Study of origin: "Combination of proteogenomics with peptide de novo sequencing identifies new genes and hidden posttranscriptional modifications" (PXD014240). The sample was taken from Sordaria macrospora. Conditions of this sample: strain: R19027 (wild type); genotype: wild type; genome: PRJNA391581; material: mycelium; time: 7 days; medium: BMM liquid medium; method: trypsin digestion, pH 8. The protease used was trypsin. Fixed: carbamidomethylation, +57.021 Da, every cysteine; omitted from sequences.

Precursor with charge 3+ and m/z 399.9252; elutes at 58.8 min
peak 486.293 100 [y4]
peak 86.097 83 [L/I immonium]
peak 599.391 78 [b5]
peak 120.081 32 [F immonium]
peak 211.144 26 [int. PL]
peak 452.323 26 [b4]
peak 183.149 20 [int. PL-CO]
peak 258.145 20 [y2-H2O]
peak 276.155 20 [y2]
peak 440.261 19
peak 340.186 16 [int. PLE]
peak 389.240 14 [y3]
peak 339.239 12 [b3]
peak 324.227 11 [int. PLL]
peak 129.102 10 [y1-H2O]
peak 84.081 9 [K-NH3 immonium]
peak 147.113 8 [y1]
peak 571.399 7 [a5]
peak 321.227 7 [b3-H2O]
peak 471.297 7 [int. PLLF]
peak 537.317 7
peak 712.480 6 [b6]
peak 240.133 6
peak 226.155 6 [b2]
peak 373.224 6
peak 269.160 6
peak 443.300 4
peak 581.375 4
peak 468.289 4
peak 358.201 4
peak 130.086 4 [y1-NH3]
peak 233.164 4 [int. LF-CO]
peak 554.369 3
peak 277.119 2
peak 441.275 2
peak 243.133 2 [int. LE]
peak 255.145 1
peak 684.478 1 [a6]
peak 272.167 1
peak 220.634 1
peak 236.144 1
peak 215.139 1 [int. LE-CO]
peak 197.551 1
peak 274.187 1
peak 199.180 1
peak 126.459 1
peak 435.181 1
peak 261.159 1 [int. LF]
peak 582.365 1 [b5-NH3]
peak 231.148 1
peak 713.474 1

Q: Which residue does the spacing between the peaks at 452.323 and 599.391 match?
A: Peak-to-peak difference 147.068; matches phenylalanine (F), residue mass 147.068.

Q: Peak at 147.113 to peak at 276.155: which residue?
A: The observed gap, 129.042, agrees with the residue mass of glutamate (E), 129.043.

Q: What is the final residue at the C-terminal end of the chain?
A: K, lysine.

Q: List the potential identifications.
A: KPLLFLPLEK 0.99

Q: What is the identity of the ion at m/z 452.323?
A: The peak at m/z 452.323 comes from b4, that is, the first 4 residues (KPLL), charge 1+.

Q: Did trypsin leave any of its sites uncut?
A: Count: 0.

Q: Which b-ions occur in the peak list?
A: b2, b3, b4, b5 and b6.